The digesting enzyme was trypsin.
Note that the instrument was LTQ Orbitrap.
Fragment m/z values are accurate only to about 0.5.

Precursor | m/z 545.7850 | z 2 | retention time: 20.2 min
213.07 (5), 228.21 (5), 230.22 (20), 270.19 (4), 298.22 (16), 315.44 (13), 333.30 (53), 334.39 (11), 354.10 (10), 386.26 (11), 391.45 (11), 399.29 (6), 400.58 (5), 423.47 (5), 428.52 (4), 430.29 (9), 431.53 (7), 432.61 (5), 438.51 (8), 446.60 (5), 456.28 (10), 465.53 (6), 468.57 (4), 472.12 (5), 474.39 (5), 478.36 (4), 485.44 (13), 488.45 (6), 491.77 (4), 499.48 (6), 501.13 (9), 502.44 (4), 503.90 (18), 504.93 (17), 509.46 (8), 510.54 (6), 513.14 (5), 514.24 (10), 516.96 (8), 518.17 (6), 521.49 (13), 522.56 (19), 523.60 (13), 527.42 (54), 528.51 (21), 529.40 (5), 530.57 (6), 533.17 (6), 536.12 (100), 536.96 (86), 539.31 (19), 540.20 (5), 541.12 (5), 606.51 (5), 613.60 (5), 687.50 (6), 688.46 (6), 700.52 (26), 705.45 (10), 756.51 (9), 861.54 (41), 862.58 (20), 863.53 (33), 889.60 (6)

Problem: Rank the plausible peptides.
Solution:
1) NLYSQVRPN - 99%

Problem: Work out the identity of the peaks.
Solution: b2 (228.21), y2 (230.22), y3 (386.26), b4 (478.36), y4 (485.44), b5 (606.51), b6-H2O (687.50), y6 (700.52), b6 (705.45), b7 (861.54), b7 iso1 (862.58), y7 (863.53)

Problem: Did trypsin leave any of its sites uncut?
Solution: None were missed.